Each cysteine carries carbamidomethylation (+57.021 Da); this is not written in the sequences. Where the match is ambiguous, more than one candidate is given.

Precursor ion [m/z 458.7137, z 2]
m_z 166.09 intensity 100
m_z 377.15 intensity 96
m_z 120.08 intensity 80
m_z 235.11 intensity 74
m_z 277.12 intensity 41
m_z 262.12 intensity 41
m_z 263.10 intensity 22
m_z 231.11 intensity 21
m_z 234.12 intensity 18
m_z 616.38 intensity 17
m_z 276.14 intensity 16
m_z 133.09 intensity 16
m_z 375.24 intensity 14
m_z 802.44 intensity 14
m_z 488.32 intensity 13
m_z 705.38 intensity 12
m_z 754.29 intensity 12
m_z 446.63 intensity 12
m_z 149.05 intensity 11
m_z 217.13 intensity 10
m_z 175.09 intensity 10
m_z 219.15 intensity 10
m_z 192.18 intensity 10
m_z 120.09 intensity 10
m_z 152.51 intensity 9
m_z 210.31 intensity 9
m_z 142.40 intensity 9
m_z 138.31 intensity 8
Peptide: DFNFVQF
Assignment confidence: moderate, 70%
Other possibilities: anything else (very weak, 30%)
Measured neutral mass: 915.413 Da
Fragment ions: y1+ +F (166.09), b2+ +DF (263.10), b3+ +N (377.15), y2-H2O+ (276.14), y2-NH3+ (277.12), a2+ (235.11), int(FN-CO) (234.12), int(FN) (262.12), immonium F (120.08)

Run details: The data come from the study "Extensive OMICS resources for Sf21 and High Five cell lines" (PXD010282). Organisms in this study: Spodoptera frugiperda and Trichoplusia ni. Conditions of this sample: strain: High Five; material: cells; extract: tryptic peptides, high pH reversed-phase prefractionated; method: MaxQuant Andromeda peak list, HCD FTMS. Proteins were proteolysed with trypsin. Fragments with a clear isotope pattern were recalculated as singly charged ions.